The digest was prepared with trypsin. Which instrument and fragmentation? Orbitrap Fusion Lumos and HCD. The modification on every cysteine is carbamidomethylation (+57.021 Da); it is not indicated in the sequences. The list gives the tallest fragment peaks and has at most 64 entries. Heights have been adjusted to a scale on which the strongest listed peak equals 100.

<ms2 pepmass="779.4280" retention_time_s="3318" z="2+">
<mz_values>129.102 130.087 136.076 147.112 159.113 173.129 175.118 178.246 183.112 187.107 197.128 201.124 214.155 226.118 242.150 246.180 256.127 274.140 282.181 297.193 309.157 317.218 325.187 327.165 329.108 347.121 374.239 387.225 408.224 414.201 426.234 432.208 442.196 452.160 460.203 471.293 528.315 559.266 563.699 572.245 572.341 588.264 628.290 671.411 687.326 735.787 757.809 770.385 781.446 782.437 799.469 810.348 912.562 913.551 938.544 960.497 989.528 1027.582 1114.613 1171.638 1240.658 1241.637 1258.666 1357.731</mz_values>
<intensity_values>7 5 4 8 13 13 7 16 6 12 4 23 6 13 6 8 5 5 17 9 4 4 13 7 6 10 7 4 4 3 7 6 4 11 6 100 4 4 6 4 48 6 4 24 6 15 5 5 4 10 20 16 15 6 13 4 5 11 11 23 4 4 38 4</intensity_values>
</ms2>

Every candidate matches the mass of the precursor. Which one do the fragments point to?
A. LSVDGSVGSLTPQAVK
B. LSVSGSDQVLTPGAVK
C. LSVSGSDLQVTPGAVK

The peptide is LSVSGSDLQVTPGAVK (C).

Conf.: 99%
Peak identities: y1-18 = 129.10, y1-17 = 130.09, y1 = 147.11, int(SV-28) = 159.11, a2 = 173.13, b2-18 = 183.11, int(SV) = 187.11, b2 = 201.12, int(LQ-28) = 214.16, int(PGA) = 226.12, int(LQ) = 242.15, y2 = 246.18, int(SVS) = 274.14, b3-18 = 282.18, y3 = 317.22, int(PGAV) = 325.19, int(TPGA) = 327.17, int(SGSD) = 347.12, y4 = 374.24, b4 = 387.23, b5-18 = 426.23, y5 = 471.29, y6 = 572.34, b7-18 = 628.29, y7 = 671.41, y8-17 = 782.44, y8 = 799.47, y9 = 912.56, y10 = 1027.58, y11 = 1114.61, y12 = 1171.64, y13-18 = 1240.66, b13 = 1241.64, y13 = 1258.67, y14 = 1357.73